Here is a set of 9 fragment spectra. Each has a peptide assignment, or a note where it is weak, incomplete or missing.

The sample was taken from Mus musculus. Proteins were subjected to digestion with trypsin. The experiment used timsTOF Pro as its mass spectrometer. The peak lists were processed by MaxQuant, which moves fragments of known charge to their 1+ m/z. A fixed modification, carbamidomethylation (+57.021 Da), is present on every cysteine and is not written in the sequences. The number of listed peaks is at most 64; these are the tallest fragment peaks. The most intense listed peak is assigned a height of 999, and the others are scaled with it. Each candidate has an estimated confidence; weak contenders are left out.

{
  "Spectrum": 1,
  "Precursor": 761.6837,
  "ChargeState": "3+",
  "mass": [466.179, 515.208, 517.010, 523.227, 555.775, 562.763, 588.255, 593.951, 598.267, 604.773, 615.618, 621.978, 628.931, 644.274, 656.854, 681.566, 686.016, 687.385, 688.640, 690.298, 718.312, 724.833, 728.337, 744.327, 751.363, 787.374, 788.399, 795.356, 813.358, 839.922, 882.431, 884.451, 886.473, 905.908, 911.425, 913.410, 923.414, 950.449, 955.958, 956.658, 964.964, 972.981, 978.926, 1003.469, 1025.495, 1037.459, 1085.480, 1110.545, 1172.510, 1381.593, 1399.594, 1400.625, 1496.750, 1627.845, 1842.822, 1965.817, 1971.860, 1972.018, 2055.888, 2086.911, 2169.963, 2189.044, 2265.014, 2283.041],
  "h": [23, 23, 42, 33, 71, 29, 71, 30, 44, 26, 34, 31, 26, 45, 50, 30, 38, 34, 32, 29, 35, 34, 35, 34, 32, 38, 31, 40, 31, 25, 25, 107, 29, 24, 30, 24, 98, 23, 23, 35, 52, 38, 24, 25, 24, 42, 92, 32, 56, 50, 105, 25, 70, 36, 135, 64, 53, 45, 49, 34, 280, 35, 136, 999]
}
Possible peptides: no peptide assigned

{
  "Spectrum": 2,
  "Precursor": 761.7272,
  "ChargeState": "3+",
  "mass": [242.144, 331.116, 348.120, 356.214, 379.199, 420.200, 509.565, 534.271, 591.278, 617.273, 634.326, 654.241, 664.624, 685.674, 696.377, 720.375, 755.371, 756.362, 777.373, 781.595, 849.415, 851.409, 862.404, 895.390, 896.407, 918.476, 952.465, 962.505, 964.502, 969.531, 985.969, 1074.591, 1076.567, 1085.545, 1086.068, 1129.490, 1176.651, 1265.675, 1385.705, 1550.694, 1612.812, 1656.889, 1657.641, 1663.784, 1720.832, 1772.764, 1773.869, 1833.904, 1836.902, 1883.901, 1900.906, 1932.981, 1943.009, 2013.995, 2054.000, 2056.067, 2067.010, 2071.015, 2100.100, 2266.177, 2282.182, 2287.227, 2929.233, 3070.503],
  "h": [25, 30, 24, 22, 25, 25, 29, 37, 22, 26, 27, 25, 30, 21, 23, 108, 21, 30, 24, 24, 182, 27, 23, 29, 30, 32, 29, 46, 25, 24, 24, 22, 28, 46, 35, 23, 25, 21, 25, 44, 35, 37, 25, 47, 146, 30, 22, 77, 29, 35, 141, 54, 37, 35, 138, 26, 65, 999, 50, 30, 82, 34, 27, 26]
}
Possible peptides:
1. LVGLEN(+0.98)NSAHATLIESVLMDR (0.30)
2. LVGLENN(+0.98)SAHATLIESVLMDR (0.25)
The doubt is over which residue is modified.
Ion assignments (first sequence):
534.27 y4+
720.38 y6+
849.42 y7+
962.51 y8+
1085.55 y20++
1900.91 y17+
2014.00 y18+
2054.00 y19-NH3+
2071.02 y19+

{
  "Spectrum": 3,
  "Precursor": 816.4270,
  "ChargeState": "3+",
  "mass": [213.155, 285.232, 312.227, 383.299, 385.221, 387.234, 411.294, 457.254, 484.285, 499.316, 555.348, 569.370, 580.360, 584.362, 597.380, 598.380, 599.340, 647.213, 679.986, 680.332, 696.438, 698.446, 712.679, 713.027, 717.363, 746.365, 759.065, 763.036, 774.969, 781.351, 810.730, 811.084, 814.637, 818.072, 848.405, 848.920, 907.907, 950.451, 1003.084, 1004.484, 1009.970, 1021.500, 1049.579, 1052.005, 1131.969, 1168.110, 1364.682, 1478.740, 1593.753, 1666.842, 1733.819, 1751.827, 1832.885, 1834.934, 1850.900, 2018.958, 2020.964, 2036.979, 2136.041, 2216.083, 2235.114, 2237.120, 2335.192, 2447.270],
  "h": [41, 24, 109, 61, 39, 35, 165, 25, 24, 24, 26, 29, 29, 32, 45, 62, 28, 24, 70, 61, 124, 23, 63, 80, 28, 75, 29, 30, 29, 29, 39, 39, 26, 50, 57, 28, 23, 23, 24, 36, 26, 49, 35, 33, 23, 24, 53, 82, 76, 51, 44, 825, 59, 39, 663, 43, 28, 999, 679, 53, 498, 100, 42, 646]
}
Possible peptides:
1. IVVVWVGTN(+0.98)NHSHTAEQVTGGIK (0.65)
2. IVVVWVGTNN(+0.98)HSHTAEQVTGGIK (0.20)
The doubt is over which residue is modified.
Ion assignments (first sequence):
312.23 b3+
383.30 a4+
385.22 internal VVW
411.29 b4+
597.38 b5+
696.44 b6+
1009.97 y19-H2O++
1364.68 y13+
1478.74 y14+
1593.75 y15+
1733.82 y17-H2O+
1751.83 y17+
1832.89 y18-H2O+
1850.90 y18+
2018.96 y19-H2O+
2036.98 y19+
2136.04 y20+
2235.11 y21+
2447.27 parent+

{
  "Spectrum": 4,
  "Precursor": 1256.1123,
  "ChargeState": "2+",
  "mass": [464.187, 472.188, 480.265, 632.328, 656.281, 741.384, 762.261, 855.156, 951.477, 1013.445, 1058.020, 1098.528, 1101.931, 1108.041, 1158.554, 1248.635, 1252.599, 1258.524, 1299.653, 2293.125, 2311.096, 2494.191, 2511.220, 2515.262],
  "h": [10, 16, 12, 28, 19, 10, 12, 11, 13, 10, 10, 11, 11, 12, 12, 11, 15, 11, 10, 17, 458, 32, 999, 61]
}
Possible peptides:
1. SIPTVNEN(+0.98)LENYYLEVNELEK (0.75)
2. SIPTVNENLEN(+0.98)YYLEVNELEK (0.10)
The doubt is over which residue is modified.
Ion assignments (first sequence):
632.33 y5+
741.38 b7+
951.48 b9-H2O+
1098.53 b10+
1299.65 y10+
2293.13 y19-H2O+
2311.10 y19+
2511.22 parent+

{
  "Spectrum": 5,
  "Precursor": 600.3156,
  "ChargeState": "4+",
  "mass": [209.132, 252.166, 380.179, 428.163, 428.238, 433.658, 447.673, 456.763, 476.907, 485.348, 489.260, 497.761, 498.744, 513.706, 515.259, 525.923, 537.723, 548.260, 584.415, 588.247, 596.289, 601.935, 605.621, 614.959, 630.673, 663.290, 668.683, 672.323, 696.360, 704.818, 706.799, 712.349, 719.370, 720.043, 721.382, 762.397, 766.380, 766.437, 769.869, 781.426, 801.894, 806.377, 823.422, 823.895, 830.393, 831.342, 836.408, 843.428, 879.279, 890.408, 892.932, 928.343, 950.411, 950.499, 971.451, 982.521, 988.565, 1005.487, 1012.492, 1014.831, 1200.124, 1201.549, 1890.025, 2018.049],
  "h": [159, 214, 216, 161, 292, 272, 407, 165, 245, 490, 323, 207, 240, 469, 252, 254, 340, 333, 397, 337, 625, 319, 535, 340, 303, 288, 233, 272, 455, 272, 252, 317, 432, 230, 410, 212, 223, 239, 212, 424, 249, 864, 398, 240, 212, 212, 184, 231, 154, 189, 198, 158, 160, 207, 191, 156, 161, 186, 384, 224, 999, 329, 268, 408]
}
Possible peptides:
1. LEHEVDLCRKECPFVIKPK via the M+1 peak (0.55)
Ion assignments:
485.35 y4+
584.42 y5+
781.43 y12++
836.41 b7+
988.57 y8+
2018.05 y16+

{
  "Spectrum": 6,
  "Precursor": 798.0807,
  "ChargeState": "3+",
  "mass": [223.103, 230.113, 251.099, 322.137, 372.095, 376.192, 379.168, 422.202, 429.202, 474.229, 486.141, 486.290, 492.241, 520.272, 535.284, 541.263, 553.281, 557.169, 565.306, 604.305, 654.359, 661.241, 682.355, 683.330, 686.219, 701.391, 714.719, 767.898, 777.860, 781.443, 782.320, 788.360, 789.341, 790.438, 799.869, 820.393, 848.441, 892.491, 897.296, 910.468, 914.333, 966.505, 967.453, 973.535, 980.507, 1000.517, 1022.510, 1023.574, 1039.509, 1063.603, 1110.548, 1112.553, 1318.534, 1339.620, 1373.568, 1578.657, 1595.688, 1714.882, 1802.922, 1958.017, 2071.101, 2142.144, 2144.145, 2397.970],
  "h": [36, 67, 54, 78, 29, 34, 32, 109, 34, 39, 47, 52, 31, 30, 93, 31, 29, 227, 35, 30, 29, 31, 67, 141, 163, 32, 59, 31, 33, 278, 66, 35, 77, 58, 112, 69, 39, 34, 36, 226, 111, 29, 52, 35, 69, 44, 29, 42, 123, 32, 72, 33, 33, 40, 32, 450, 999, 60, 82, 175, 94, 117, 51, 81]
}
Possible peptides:
1. SYAIGVSHPLSISIFHYGTSQK (0.90)
Modified residues: none | Matched intensity: 18% | Peptide ends: one end was not made by the enzyme
Ion assignments:
223.10 a2+
251.10 b2+
322.14 b3+
474.23 b5-H2O+
492.24 b5+
520.27 y5+
683.33 y6+
820.39 y7+
967.45 y8+
1112.55 b11+
1714.88 y15+
1958.02 y18+
2071.10 y19+
2142.14 y20+

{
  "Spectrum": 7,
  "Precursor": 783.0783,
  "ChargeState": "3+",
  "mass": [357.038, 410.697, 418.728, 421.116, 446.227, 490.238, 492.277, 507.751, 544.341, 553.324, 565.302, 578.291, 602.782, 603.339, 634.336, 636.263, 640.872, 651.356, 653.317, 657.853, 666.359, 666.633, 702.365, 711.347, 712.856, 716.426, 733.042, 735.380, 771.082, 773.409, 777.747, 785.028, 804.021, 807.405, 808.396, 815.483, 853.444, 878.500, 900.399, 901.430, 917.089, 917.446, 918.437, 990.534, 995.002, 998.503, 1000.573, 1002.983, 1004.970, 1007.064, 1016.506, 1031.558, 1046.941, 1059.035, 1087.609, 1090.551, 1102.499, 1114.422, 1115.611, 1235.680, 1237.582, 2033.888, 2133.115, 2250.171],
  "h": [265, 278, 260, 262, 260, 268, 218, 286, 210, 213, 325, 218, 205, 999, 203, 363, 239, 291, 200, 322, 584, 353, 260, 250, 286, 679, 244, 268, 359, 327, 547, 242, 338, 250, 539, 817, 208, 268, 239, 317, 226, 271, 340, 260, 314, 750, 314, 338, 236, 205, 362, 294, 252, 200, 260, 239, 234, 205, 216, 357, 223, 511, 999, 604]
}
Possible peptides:
1. VN(+0.98)TNYRPGLPFSGQVLLVDEK (0.20)
2. VNTNYR(+0.98)PGLPFSGQVLLVDEK (0.10)
3. VNTN(+0.98)YRPGLPFSGQVLLVDEK (0.05)
The doubt is over which residue is modified.
Ion assignments (first sequence):
492.28 y9-NH3++
603.34 y5+
657.85 y12-NH3++
666.36 y12++
716.43 y6+
807.41 b15-H2O++
815.48 y7+
998.50 b9-H2O+
1000.57 y9+
1016.51 b9+
1087.61 y10+
2133.12 y19+

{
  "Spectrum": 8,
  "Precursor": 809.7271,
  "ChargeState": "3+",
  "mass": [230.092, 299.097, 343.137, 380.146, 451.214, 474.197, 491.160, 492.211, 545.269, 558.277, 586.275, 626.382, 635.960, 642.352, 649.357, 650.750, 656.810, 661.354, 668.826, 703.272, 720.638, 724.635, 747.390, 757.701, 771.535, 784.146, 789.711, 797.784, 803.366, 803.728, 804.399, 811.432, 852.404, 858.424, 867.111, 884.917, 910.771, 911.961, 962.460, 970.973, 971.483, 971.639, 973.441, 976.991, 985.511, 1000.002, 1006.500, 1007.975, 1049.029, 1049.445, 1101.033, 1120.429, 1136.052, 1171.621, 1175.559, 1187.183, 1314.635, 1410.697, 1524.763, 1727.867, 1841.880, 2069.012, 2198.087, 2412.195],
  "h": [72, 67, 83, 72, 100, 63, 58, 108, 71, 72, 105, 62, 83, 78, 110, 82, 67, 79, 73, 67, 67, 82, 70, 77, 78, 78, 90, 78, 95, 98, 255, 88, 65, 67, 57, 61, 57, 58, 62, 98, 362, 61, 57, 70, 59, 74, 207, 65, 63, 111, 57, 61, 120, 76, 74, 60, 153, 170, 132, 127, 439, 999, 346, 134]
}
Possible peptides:
1. GTAEGAVDAMLVHGQDAITVSN(+0.98)GGR (0.60)
Ion assignments:
474.20 y5-NH3+
586.28 b7+
656.81 y13++
803.37 b17-H2O++
803.73 parent-H2O+++
858.42 y9-NH3+
962.46 y19-NH3++
970.97 y19++
973.44 y10-NH3+
1006.50 y20++
1175.56 y12+
1524.76 y15+
1841.88 y18+
2069.01 y21+
2198.09 y22+

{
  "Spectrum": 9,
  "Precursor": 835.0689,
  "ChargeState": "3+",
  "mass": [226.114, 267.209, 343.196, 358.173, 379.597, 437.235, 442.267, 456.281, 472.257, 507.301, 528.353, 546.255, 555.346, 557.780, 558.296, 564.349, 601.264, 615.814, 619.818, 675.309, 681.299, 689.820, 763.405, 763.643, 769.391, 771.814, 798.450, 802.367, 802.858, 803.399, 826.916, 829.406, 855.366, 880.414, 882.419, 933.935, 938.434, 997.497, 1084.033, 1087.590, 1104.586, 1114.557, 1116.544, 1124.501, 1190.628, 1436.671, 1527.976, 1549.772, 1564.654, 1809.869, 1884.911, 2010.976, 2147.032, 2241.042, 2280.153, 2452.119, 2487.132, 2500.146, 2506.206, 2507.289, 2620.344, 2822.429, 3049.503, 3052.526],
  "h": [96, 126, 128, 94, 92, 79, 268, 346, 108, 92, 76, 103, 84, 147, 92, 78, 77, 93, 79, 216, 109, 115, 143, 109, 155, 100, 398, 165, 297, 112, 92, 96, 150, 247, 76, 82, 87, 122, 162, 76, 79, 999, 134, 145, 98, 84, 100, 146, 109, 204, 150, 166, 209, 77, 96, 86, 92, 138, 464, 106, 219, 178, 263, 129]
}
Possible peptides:
1. NNQHTVEMTLGGGACIIGGDLPAR and a sodium ion in place of a proton (+21.982 Da), position not fixed by the fragments (0.30)
2. M(+15.99)RGSPAPSSASSSASDLSRSPAHSR via the M+1 peak (0.10)
Different peptides fit this precursor.
Ion assignments (first sequence):
619.82 y13-H2O++
681.30 b13++
798.45 y8+
938.43 b18++
1809.87 y18+
2147.03 y21+